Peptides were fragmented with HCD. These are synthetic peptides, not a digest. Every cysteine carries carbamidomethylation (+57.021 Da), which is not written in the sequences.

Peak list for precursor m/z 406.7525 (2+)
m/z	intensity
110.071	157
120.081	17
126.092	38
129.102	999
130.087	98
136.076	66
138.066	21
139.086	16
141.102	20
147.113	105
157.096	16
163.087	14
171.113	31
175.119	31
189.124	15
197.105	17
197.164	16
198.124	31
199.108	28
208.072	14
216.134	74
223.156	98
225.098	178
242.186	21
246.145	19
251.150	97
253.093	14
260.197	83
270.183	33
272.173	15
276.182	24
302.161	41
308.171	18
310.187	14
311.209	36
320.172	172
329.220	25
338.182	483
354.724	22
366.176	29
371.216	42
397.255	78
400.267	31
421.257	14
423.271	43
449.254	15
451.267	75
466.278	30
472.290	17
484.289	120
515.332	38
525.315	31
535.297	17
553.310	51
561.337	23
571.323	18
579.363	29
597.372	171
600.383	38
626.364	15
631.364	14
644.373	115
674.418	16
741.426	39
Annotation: [(129.10, "y1-H2O"), (338.18, "LSH internal"), (320.17, "LSH-H2O internal"), (597.37, "y5"), (110.07, "imm. H"), (484.29, "y4"), (147.11, "y1"), (130.09, "y1-NH3"), (260.20, "y2"), (397.26, "y3"), (451.27, "LSHI internal"), (216.13, "b2"), (553.31, "b5"), (311.21, "b3-H2O"), (198.12, "b2-H2O"), (525.32, "a5"), (466.28, "y4-H2O"), (579.36, "y5-H2O"), (199.11, "b2-NH3"), (329.22, "b3"), (354.72, "y6-NH3++"), (242.19, "y2-H2O"), (535.30, "b5-H2O")]
Candidate peptides:
- SKLSHIK - 99%
Modified residues: none | Molecular formula: C36H65N11O10 | Monoisotopic mass: 811.4916 Da | Share of listed intensity explained: 68% | Cleavages seen: 5 of 6 | Measured neutral mass: 811.490 Da | Order not shown by the fragments: S1-K2